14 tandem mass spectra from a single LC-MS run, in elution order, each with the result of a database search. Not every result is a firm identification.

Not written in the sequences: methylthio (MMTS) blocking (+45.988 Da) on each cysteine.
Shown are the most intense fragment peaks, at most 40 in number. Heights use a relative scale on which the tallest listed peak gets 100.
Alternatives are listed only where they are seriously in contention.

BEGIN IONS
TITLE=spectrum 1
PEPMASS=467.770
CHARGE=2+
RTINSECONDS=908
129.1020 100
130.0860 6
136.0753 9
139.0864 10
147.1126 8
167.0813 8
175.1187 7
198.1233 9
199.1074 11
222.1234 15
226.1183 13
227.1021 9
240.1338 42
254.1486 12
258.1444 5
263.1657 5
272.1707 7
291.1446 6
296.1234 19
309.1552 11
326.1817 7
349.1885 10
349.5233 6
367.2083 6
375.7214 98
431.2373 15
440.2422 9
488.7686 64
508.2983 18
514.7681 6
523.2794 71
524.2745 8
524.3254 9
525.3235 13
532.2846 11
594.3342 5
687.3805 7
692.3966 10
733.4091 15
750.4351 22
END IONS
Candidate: no reliable match

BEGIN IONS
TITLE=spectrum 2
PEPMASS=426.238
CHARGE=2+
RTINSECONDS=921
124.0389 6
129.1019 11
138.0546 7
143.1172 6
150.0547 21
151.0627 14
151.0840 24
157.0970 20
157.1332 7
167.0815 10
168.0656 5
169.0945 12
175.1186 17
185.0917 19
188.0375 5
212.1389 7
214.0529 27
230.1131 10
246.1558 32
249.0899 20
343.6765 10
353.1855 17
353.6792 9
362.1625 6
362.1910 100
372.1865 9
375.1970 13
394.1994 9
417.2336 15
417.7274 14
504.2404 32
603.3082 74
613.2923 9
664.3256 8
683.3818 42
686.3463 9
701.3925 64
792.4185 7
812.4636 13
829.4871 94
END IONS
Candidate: unknown

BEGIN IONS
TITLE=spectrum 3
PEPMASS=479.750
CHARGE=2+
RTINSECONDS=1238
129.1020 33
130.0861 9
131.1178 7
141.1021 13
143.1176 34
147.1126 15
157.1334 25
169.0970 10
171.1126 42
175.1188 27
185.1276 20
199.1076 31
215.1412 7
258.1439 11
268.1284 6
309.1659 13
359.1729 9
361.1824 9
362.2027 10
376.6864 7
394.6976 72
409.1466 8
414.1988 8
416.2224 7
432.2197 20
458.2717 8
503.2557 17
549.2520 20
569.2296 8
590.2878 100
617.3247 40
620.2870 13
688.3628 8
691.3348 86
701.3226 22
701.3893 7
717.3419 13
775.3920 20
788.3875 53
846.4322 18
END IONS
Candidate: VAPTSAAADR
Probability: 99%
Fragment annotation:
141.10  internal AP-28
143.12  a2
169.10  internal AP
171.11  b2
175.12  y1
199.11  internal PT
361.18  y3
394.70  y8^2+
432.22  y4
503.26  y5
590.29  y6
691.33  y7
788.39  y8

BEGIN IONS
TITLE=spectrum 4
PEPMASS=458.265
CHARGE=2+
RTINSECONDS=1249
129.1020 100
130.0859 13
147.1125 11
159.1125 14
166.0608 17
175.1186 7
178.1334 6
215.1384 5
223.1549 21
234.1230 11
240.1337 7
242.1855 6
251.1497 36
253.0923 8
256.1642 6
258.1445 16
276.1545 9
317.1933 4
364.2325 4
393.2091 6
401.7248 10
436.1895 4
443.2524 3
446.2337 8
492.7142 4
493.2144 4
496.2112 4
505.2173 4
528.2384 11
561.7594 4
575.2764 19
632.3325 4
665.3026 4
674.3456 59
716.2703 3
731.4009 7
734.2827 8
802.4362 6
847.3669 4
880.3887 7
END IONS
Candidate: IKVEEAAR
Probability: 95%
Fragment annotation:
175.12  y1
242.19  b2
317.19  y3
393.21  y7-17^2+
401.72  y7^2+
446.23  y4
575.28  y5
674.35  y6
802.44  y7
Likely also present: LHIEGASHHDEK [z=3] - y1 147.11, b2 251.15, y2 276.15, b3 364.23, y4 528.24, y5 665.30, y8 880.39

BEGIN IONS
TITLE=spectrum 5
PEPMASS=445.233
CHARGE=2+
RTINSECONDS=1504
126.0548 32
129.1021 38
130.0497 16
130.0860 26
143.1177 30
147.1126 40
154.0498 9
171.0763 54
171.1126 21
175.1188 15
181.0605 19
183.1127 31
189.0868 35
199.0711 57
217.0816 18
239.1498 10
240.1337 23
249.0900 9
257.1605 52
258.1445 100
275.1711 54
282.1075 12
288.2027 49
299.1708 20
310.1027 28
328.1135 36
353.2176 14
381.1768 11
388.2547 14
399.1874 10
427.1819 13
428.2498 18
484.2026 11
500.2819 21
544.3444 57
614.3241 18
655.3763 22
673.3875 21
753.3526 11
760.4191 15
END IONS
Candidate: ESEVGIQK
Probability: 98%
Fragment annotation:
129.10  y1-18
130.09  y1-17
143.12  internal GI-28
147.11  y1
171.11  internal GI
189.09  a2
199.07  b2-18
217.08  b2
257.16  y2-18
258.14  y2-17
275.17  y2
299.17  internal GIQ
328.11  b3-18
388.25  y3
427.18  b4-18
428.25  y4-17
484.20  b5-18
544.34  y5
655.38  y6-18
673.39  y6
760.42  y7

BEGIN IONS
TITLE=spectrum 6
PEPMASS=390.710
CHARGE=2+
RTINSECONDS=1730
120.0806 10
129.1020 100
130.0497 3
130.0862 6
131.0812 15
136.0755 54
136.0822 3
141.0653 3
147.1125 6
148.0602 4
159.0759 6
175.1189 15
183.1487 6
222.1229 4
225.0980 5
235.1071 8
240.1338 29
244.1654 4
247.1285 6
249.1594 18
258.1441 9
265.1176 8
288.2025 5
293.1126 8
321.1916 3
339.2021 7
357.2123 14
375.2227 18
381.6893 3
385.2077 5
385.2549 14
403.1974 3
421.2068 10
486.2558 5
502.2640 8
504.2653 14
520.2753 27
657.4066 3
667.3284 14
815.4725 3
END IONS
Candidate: unknown

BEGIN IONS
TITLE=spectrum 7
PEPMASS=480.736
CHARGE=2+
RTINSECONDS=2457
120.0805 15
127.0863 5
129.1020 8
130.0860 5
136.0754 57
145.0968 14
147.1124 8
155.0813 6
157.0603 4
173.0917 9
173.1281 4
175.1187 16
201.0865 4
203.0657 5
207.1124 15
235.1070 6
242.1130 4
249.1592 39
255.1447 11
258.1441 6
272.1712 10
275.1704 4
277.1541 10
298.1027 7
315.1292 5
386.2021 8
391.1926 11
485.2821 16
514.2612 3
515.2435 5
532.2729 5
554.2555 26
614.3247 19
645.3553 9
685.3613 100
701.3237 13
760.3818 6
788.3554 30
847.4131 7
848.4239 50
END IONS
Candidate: (+42.01)-ASDLQEQK
Probability: 90%
Fragment annotation:
129.10  y1-18
130.09  y1-17
147.11  y1
173.09  a2
201.09  b2
258.14  y2-17
275.17  y2
298.10  b3-18
386.20  y3-18
514.26  y4-18
515.24  y4-17
532.27  y4
645.36  y5
760.38  y6
847.41  y7
Likely also present: IYAENVPR [z=2] - y1 175.12, y2 272.17, b2 277.15, y4 485.28, y5 614.32, y6 685.36, y7 848.42

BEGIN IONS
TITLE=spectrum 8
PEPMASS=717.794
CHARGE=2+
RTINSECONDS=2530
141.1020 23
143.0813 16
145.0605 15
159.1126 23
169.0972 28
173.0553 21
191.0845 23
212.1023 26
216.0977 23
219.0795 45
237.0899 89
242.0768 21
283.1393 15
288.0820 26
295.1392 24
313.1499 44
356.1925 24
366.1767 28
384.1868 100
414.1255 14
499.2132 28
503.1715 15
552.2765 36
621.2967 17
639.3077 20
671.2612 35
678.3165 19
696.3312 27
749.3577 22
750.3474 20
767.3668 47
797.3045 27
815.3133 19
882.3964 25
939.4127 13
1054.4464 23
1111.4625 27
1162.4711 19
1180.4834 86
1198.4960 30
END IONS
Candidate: unidentified

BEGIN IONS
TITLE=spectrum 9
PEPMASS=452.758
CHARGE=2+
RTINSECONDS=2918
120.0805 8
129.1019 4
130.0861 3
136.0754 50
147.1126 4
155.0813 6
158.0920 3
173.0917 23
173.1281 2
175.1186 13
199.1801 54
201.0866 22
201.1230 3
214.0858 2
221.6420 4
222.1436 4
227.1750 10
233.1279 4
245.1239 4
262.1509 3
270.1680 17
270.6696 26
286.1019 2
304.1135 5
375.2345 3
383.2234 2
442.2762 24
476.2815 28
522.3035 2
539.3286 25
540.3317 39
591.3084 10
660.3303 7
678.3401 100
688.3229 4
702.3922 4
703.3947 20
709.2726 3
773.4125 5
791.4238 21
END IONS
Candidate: LLSDTISR
Probability: 98%
Fragment annotation:
158.09  y1-17
173.13  internal LS-28
175.12  y1
199.18  a2
201.12  internal LS
227.18  b2
245.12  y2-17
262.15  y2
286.10  internal SDT-18
304.11  internal SDT
375.23  y3
476.28  y4
591.31  y5
660.33  y6-18
678.34  y6
773.41  y7-18
791.42  y7

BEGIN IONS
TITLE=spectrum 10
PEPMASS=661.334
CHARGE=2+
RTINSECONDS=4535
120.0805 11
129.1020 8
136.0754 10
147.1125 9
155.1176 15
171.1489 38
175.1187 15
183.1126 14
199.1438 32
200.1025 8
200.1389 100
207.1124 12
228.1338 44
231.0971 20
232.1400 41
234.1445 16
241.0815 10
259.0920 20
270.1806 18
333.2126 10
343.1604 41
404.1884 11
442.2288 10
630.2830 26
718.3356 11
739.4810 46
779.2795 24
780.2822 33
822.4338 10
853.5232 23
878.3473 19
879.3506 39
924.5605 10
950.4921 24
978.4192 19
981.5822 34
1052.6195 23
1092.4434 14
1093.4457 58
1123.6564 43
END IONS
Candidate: EELGADNFIVSK
Probability: 90%
Fragment annotation:
120.08  immonium F
129.10  y1-18
147.11  y1
231.10  a2
234.14  y2
241.08  b2-18
259.09  b2
333.21  y3
822.43  y7
950.49  y9
Likely also present: VVAAGANPIQIIR [z=2] - y1 175.12, b2 199.14, b3 270.18, y6 739.48, y7 853.52, y8 924.56, y9 981.58, y10 1052.62, y11 1123.66

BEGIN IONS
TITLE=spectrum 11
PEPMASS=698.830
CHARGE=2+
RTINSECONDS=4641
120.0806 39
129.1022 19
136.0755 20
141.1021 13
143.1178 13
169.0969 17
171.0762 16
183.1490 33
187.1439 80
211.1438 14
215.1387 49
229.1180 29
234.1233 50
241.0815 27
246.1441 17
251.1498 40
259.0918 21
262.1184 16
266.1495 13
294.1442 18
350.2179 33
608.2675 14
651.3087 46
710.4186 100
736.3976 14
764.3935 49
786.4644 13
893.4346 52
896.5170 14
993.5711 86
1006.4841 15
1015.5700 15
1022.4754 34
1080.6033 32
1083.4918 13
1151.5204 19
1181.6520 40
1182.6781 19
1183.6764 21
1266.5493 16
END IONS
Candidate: LHVADDLEEENL
Probability: 98%
Fragment annotation:
229.12  y2-17
246.14  y2
251.15  b2
350.22  b3
651.31  b6
736.40  a7
764.39  b7
893.43  b8
1022.48  b9
1151.52  b10
1266.55  y11-17

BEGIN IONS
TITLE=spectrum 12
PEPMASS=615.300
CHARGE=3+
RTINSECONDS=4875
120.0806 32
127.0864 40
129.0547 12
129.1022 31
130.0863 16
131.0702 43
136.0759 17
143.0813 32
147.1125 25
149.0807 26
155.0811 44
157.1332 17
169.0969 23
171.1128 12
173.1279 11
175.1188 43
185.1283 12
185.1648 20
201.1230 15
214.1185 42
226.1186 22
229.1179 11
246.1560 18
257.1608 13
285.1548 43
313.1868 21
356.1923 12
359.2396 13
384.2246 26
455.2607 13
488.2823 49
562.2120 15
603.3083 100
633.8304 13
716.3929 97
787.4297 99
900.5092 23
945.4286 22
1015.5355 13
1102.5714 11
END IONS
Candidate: not identified

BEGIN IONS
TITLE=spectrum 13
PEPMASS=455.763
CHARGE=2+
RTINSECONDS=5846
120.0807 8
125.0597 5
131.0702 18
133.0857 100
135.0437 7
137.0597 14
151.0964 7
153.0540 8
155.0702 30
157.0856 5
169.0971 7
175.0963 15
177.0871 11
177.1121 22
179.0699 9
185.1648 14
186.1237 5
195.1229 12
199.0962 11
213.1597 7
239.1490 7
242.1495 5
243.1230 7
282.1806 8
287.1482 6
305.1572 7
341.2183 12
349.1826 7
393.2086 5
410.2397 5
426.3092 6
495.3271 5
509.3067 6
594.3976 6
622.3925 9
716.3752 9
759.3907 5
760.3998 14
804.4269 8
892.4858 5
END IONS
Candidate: unassigned

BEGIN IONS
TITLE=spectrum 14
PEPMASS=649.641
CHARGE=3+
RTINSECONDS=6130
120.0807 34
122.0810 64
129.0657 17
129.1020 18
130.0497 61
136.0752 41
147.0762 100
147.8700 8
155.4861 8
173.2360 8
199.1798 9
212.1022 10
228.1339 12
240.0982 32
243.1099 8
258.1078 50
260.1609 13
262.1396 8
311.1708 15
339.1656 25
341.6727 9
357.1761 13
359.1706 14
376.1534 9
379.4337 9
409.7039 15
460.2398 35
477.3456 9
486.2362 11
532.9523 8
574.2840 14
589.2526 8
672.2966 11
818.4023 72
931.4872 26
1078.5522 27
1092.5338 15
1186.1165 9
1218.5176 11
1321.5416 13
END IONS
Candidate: unidentified

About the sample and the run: Derived from Marchantia polymorpha. Protease used: trypsin. The mass spectrometer used was Orbitrap Exploris 480, with HCD as the fragmentation method.